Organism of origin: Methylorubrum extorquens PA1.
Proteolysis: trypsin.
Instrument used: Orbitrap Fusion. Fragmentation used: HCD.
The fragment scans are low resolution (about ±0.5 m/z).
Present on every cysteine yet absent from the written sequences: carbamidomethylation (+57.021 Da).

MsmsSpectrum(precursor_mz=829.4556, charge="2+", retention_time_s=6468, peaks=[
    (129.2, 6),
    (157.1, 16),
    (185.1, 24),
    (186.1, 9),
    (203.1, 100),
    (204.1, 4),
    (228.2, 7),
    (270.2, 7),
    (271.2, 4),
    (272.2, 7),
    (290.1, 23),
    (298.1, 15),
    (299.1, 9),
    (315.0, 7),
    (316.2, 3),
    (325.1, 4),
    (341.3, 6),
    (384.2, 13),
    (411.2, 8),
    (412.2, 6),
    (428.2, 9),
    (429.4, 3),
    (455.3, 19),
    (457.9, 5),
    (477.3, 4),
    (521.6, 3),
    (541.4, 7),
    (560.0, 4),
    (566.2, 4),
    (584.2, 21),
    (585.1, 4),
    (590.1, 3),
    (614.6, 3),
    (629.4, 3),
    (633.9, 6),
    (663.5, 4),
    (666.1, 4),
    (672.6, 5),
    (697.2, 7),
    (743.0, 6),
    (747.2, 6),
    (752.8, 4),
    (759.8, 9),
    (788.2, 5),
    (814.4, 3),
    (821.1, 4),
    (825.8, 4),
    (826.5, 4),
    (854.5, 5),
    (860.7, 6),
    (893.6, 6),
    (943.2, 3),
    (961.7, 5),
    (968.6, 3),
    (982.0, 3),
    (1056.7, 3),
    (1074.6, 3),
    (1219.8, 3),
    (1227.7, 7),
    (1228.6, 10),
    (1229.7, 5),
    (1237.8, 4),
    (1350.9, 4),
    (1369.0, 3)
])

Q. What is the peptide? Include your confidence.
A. (carb)-LLNAEITLDKTLSPS (0.90)

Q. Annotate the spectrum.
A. y(2) = 203.1, y(3) = 290.1, y(10) = 1074.6, b(1) = 157.1, b(2) = 270.2, b(3) = 384.2, b(4) = 455.3, b(5) = 584.2, b(6) = 697.2, y(2)-H2O = 185.1, y(3)-H2O = 272.2, b(8)-H2O = 893.6, b(11)-H2O = 1237.8, b(12)-H2O = 1350.9, a(1) = 129.2, a(11) = 1227.7, b(5) isotope = 585.1